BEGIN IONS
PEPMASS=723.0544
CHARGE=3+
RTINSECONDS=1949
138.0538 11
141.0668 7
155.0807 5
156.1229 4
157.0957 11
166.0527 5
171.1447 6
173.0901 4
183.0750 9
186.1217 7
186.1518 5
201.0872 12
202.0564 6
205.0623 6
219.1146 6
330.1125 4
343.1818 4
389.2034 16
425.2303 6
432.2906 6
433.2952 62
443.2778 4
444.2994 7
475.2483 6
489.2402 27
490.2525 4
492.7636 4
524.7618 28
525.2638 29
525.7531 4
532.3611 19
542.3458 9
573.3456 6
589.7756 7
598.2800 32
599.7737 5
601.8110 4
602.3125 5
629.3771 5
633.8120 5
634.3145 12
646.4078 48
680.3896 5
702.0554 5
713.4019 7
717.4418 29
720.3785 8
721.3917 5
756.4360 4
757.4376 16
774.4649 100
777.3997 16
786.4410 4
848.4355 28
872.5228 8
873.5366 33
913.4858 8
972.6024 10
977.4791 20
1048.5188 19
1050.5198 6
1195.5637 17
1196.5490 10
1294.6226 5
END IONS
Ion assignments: 433.2952 y2, 532.3611 y3, 646.4078 y4, 717.4418 y5, 774.4649 y6, 873.5366 y7, 972.6024 y8, 444.2994 b2, 573.3456 b3, 720.3785 b4, 777.3997 b5, 848.4355 b6, 977.4791 b7, 1048.5188 b8, 1195.5637 b9, 1294.6226 b10, 629.3771 y4-17, 757.4376 y6-17, 713.4019 b5-64, 913.4858 b7-64, 157.0957 internal VG, 173.0901 internal AE-28, 183.0750 internal AE-18, 201.0872 internal AE, 205.0623 internal M(+15.99)G
Putative peptide: (+229.16)-ITEM(+15.99)GAEAM(+15.99)VVGANVGK(+229.16) (high, 99%)
Modified residues: a TMT 6/10/11-plex tag on the N-terminus, oxidation on M4, oxidation on M9 and a TMT 6/10/11-plex tag on K17 | Intensity explained: 60%

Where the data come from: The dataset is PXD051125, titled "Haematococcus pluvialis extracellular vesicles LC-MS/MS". Sample conditions: organism: Haematococcus pluvialis; material: extracellular vesicles from culture medium; treatment: high light (350 µmol/m2/s) and sodium acetate (45 mM) stress; extract: exosome protein extraction kit, tryptic peptides; method: TMT labelling, HPLC fractionation, LC-MS/MS. enzyme=trypsin.